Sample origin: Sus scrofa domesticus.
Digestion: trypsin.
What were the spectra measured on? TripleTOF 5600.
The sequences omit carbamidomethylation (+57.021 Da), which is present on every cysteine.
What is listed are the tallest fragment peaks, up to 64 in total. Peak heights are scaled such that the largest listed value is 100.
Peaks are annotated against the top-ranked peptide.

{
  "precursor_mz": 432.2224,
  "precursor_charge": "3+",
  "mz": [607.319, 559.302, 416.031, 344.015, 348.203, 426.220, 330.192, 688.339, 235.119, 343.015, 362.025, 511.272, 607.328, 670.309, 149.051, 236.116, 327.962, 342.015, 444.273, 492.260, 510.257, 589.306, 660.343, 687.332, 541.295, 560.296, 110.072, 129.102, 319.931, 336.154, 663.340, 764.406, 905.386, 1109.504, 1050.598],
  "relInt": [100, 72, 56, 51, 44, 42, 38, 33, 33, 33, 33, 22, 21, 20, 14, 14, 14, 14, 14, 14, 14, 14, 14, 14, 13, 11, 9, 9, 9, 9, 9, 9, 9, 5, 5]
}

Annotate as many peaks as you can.
y5	607.319
b2	235.119
b3	348.203
b5	559.302
b6	688.339
y4-H2O	492.260
y5-H2O	589.306
b3-H2O	330.192
a6	660.343
prec-H2O+++	426.220
int(TFS)	336.154
H immonium	110.072

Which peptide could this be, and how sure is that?
  HPIPNEPTFSR (prob. 0.99)

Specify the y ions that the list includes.
y5.

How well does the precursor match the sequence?
Calculated m/z: 432.2228; error: -0.9 ppm.

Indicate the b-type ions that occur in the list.
b2, b3, b5 and b6.